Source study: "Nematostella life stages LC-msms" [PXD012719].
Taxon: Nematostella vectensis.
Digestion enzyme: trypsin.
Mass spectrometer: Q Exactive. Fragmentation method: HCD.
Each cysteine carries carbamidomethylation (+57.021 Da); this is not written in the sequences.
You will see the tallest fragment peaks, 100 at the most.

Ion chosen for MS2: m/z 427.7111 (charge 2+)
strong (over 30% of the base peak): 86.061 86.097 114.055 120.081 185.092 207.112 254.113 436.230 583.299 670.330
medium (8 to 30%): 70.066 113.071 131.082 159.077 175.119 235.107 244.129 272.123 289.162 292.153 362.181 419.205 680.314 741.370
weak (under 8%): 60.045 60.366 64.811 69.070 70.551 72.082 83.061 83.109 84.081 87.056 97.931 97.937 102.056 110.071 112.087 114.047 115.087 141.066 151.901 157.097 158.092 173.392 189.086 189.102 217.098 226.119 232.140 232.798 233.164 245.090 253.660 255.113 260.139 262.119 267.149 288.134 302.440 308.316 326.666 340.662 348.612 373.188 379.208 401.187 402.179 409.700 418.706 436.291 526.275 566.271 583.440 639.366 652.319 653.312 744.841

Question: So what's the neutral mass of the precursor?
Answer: Applying (m/z − 1.00728) × 2 yields 853.408 Da.

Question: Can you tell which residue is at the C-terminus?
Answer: Arginine, i.e. R.

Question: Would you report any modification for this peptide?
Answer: Yes, it carries acetylation on the N-terminus.

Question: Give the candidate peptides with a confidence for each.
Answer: [+42.0106]-AASFFNR - firm, 99%

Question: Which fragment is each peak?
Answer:
ion	m/z
S immonium	60.05
a1	86.06
N immonium	87.06
R-NH3 immonium	112.09
b1	114.06
F immonium	120.08
AS-CO internal	131.08
AS-H2O internal	141.07
a2	157.10
y1-NH3	158.09
AS internal	159.08
y1	175.12
b2	185.09
SF-CO internal	207.11
SF-H2O internal	217.10
SF internal	235.11
a3	244.13
b3-H2O	254.11
FN internal	262.12
b3	272.12
y2	289.16
y4 2+	292.15
y5-H2O 2+	326.67
y6-H2O 2+	362.18
b4-H2O	401.19
parent-H2O 2+	418.71
y3	436.23
y4	583.30
y5-H2O	652.32
y5-NH3	653.31
y5	670.33
y6	741.37

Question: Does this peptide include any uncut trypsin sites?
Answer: None were missed.

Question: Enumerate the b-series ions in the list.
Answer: b1, b2 and b3.

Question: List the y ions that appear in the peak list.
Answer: y1, y2, y3, y4, y5 and y6.

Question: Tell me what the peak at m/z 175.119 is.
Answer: For m/z 175.119, the assignment is y1: the last residue (R), charge 1+.